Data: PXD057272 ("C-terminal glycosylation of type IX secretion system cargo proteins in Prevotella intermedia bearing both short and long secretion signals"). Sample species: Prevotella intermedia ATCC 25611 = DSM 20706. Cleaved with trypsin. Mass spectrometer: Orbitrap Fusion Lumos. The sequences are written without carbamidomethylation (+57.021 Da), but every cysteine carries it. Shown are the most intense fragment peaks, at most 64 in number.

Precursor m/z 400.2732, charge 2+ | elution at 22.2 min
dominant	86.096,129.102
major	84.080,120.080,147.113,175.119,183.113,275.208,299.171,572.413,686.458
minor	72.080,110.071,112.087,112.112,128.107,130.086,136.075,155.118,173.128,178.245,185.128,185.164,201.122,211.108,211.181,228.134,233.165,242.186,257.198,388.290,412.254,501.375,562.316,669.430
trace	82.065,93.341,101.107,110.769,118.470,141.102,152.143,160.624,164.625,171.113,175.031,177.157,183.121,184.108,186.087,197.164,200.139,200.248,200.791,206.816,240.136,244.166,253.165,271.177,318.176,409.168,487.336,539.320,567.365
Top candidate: LNALIKK 0.99
Modifications: none
Chemical formula: C37H70N10O9
Calculated monoisotopic mass: 798.5327 Da
Mass error: -1.1 ppm
Bond coverage: 6 of 6
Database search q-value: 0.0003
Observed mass: 798.532 Da
Residues whose order the peaks leave open: none
Peak labels:
immonium K-NH3	84.080
immonium L/I	86.096
immonium K	101.107
y1-H2O+	129.102
y1-NH3+	130.086
y1+	147.113
int. AL	185.128
int. NA	186.087
a2+	200.139
b2-NH3+	211.108
b2+	228.134
int. IK	242.186
y2-H2O+	257.198
a3+	271.177
y2+	275.208
b3+	299.171
y3+	388.290
b4+	412.254
y4+	501.375
y5+	572.413
y6-NH3+	669.430
y6+	686.458